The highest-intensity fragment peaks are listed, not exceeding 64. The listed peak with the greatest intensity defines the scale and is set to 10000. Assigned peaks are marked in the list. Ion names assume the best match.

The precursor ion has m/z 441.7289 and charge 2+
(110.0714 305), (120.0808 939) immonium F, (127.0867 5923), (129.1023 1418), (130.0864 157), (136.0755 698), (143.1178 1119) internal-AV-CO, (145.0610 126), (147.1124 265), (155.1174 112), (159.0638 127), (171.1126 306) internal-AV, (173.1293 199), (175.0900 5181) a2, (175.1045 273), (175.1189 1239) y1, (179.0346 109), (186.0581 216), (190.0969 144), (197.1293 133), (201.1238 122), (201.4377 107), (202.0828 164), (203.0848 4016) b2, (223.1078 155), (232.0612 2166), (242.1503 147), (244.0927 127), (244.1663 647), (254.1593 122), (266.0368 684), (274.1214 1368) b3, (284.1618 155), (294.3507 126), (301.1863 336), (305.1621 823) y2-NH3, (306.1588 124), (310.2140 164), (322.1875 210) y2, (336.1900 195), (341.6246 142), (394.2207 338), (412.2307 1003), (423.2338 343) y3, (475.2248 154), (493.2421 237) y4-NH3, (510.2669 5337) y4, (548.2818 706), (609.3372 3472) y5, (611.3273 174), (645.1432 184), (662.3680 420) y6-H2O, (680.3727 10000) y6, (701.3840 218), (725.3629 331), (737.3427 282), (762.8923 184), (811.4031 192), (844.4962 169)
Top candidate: AMAVSTFR [almost certain]
Modifications: none; Molecular formula: C38H63N11O11S; Precursor error: +0.4 ppm; Backbone bonds with an ion: 6 of 7; Protein's organism: Homo sapiens; Precursor neutral mass: 881.443 Da

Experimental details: The analysed material came from Homo sapiens. Fragmentation mode: HCD.